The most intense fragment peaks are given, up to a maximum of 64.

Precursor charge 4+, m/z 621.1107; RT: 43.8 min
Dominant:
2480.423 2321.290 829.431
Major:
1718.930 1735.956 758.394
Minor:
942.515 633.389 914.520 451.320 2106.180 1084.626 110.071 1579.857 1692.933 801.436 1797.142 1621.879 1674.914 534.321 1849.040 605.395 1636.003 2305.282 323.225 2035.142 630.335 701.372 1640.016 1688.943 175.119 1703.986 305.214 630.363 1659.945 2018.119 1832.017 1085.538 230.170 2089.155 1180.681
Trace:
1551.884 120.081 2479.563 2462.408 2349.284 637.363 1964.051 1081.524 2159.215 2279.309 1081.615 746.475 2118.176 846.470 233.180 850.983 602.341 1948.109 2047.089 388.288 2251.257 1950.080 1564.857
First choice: [TMTpro]-AASVIPGSASRPTPVRPSLSAR (prob. 0.90)
Modifications: a TMTpro tag on the N-terminus
Molecular formula: C101[13C]7H186N32[15N]2O32
Calculated monoisotopic mass: 2480.4148 Da
Precursor mass error: -0.4 ppm
Share of listed intensity explained: 27%
Bond coverage: 8 of 21
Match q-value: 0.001
Taxon: Rattus norvegicus
Precursor neutral mass: 2480.414 Da
Order not shown by the fragments: P6-R11, P12-R16, P17-A21
Explained peaks: 175.12 y1 | 630.36 y6 | 1180.68 y11 | 1735.96 y17 | 1849.04 y18 | 1948.11 y19 | 2035.14 y20 | 2106.18 y21 | 534.32 b3 | 633.39 b4 | 746.48 b5 | 1564.86 y15-NH3 | 1621.88 y16-NH3 | 1718.93 y17-NH3 | 1832.02 y18-NH3 | 2089.16 y21-NH3 | 605.40 a4 | 305.21 intact tag

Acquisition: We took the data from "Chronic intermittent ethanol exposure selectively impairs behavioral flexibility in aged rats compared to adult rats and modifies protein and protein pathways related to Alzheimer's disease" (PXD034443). organism=Rattus norvegicus. The sample: material: hippocampus; time: aged (70 weeks old at start); tmt mix: ethanol gavage and water gavage rats; fraction: 15. The protease used was trypsin. For these measurements the instrument was Q Exactive HF.